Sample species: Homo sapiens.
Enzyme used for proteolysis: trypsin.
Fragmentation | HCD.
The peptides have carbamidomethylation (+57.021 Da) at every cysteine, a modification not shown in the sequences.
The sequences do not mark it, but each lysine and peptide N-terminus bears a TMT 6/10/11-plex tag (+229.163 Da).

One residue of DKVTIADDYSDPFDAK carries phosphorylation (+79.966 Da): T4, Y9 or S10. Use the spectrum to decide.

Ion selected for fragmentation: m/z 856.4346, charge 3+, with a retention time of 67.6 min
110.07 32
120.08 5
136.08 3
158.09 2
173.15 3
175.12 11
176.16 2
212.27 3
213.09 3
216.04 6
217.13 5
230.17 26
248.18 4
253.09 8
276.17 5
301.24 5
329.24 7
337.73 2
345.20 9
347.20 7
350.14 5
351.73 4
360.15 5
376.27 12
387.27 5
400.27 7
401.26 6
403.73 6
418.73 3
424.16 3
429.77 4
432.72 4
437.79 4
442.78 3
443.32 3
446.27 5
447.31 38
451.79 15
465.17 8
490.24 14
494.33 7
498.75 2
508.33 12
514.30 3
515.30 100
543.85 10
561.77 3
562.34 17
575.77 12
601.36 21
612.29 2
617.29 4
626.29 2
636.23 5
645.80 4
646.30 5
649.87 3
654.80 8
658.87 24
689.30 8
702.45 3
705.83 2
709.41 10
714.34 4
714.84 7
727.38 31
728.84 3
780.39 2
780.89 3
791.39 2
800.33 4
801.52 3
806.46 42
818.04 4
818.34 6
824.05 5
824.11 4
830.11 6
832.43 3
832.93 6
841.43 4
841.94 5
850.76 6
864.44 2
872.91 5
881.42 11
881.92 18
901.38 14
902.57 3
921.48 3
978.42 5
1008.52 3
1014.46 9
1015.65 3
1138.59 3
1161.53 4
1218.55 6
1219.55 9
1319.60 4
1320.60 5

b9(2+) at 780.39 and y7 at 1008.52 will fit Y9 but will not fit S10. b4(2+) at 451.79, b7(2+) at 601.36 and b8(2+) at 658.87 can be explained by Y9 but not by T4. The modification is on Y9: DKVTIADDY(+79.97)SDPFDAK.

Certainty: 0.99
Peak labels: 376.27 [y1], 447.31 [y2], 562.34 [y3], 709.41 [y4], 806.46 [y5], 403.73 [y5(2+)], 921.48 [y6], 1008.52 [y7], 345.20 [b1], 702.45 [b2], 351.73 [b2(2+)], 801.52 [b3], 401.26 [b3(2+)], 902.57 [b4], 451.79 [b4(2+)], 1015.65 [b5], 508.33 [b5(2+)], 543.85 [b6(2+)], 601.36 [b7(2+)], 658.87 [b8(2+)], 780.39 [b9(2+)], 881.42 [b11(2+)], 442.78 [b4-H2O(2+)], 649.87 [b8-H2O(2+)], 850.76 [precursor-NH3(3+)], 360.15 [internal DPF], 120.08 [immonium F], 136.08 [immonium Y], 216.04 [immonium Y(ph)], 230.17 [tag ion], 780.89 [b9(2+) iso1], 881.92 [b11(2+) iso1]